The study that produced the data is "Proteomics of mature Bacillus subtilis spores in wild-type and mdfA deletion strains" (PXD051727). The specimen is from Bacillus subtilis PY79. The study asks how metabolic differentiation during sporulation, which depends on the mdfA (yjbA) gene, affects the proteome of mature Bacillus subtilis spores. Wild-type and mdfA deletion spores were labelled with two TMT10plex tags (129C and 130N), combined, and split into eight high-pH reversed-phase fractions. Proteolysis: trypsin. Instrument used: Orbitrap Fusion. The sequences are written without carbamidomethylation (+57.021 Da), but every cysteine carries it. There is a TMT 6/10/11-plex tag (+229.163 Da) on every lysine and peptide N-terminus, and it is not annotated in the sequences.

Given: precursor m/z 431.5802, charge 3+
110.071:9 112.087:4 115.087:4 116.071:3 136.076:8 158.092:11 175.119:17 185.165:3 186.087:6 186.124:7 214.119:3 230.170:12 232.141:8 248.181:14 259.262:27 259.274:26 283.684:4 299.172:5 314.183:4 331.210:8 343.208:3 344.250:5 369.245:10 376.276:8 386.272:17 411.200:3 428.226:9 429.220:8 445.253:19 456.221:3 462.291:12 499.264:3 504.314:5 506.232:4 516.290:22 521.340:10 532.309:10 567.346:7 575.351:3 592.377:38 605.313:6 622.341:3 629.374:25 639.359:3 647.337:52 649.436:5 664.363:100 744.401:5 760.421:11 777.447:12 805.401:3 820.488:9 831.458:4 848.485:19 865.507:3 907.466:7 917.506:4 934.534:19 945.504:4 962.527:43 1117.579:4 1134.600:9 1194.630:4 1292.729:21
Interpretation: RYDLANVGR (prob. 99%)
Modifications: only the fixed ones
Formula: C53[13C]4H94N17[15N]O16
Precursor error: -0.9 ppm
Intensity explained: 68%
Bonds covered: 8 of 8
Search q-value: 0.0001
Protein match: DNA-directed RNA polymerase subunit beta (rpoB, P37870)
Position in protein: 264-272
Precursor neutral mass: 1291.719 Da
Fragment annotation: {"imm. R-NH3": 112.087, "imm. Y": 136.076, "y1-NH3": 158.092, "y1": 175.119, "int. AN": 186.087, "int. NV-CO": 186.124, "int. NV": 214.119, "cleaved tag": 230.170, "y2": 232.141, "int. LAN": 299.172, "y3-NH3": 314.183, "y3": 331.210, "b1": 386.272, "y4-NH3": 428.226, "y4": 445.253, "y5-NH3": 499.264, "y5": 516.290, "a2": 521.340, "b2-NH3": 532.309, "y6": 629.374, "b3-NH3": 647.337, "b3": 664.363, "y7": 744.401, "b4-NH3": 760.421, "b4": 777.447, "a5": 820.488, "b5-NH3": 831.458, "b5": 848.485, "y8": 907.466, "a6": 934.534, "b6-NH3": 945.504, "b6": 962.527, "p": 1292.729}